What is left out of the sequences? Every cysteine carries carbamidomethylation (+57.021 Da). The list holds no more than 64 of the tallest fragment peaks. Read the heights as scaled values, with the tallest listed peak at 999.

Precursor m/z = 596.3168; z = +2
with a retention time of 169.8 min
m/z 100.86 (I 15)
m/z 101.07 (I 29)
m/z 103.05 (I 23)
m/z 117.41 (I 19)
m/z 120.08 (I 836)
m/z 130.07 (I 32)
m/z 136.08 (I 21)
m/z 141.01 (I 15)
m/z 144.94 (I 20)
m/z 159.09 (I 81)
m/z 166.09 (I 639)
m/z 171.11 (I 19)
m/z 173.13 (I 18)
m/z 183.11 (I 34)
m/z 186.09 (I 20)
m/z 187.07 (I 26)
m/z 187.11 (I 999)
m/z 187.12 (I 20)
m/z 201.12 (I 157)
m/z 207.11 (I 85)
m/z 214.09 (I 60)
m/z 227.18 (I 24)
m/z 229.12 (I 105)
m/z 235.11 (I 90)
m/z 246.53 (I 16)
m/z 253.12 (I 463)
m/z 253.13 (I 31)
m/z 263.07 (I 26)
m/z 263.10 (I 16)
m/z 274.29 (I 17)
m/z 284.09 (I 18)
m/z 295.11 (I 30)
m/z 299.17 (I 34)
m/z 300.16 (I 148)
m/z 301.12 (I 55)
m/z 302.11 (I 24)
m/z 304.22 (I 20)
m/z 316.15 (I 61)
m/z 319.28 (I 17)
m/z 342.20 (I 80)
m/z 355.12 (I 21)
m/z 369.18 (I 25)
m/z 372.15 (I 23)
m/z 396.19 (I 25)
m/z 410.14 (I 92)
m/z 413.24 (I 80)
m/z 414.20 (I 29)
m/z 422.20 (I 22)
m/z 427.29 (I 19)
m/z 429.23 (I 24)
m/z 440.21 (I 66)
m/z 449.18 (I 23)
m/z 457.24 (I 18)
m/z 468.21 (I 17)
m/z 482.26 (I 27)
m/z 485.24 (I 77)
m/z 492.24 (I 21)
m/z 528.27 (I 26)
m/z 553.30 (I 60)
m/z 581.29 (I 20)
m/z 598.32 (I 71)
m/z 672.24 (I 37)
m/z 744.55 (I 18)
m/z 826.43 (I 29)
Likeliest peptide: LGQDALLDLSF (prob. 0.99)
Mods: none
Theoretical neutral mass: 1190.6183 Da
Intensity explained: 61%
From protein: Tapasin (TAPBP, O15533)
Position in protein: 172-182
Peptide ends: one end was not made by the enzyme
Assigned peaks:
m/z 100.86 (I 15) ?
m/z 101.07 (I 29) imm. Q
m/z 103.05 (I 23) ?
m/z 117.41 (I 19) ?
m/z 120.08 (I 836) imm. F
m/z 130.07 (I 32) ?
m/z 136.08 (I 21) ?
m/z 141.01 (I 15) ?
m/z 144.94 (I 20) ?
m/z 159.09 (I 81) ?
m/z 166.09 (I 639) y1
m/z 171.11 (I 19) b2
m/z 173.13 (I 18) internal-LS-CO
m/z 183.11 (I 34) internal-LS-H2O
m/z 186.09 (I 20) internal-GQ
m/z 187.07 (I 26) internal-DA
m/z 187.11 (I 999) ?
m/z 187.12 (I 20) ?
m/z 201.12 (I 157) internal-LS
m/z 207.11 (I 85) ?
m/z 214.09 (I 60) ?
m/z 227.18 (I 24) internal-LL
m/z 229.12 (I 105) internal-LD
m/z 235.11 (I 90) y2-H2O
m/z 246.53 (I 16) ?
m/z 253.12 (I 463) y2
m/z 253.13 (I 31) ?
m/z 263.07 (I 26) ?
m/z 263.10 (I 16) ?
m/z 274.29 (I 17) ?
m/z 284.09 (I 18) ?
m/z 295.11 (I 30) ?
m/z 299.17 (I 34) b3
m/z 300.16 (I 148) internal-DAL
m/z 301.12 (I 55) internal-GQD
m/z 302.11 (I 24) ?
m/z 304.22 (I 20) ?
m/z 316.15 (I 61) internal-DLS
m/z 319.28 (I 17) ?
m/z 342.20 (I 80) internal-LLD
m/z 355.12 (I 21) ?
m/z 369.18 (I 25) ?
m/z 372.15 (I 23) internal-GQDA
m/z 396.19 (I 25) b4-H2O
m/z 410.14 (I 92) ?
m/z 413.24 (I 80) internal-DALL
m/z 414.20 (I 29) b4
m/z 422.20 (I 22) ?
m/z 427.29 (I 19) ?
m/z 429.23 (I 24) ?
m/z 440.21 (I 66) ?
m/z 449.18 (I 23) ?
m/z 457.24 (I 18) a5
m/z 468.21 (I 17) b5-NH3
m/z 482.26 (I 27) ?
m/z 485.24 (I 77) b5
m/z 492.24 (I 21) ?
m/z 528.27 (I 26) ?
m/z 553.30 (I 60) ?
m/z 581.29 (I 20) b6-NH3
m/z 598.32 (I 71) b6
m/z 672.24 (I 37) ?
m/z 744.55 (I 18) ?
m/z 826.43 (I 29) b8

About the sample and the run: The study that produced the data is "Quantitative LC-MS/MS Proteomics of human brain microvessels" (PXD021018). The biological source of the sample is Homo sapiens. Conditions of this sample: material: brain microvessels; extract: tryptic peptides (FASP). Proteins were cut into peptides with trypsin. Setup: Q Exactive HF, HCD.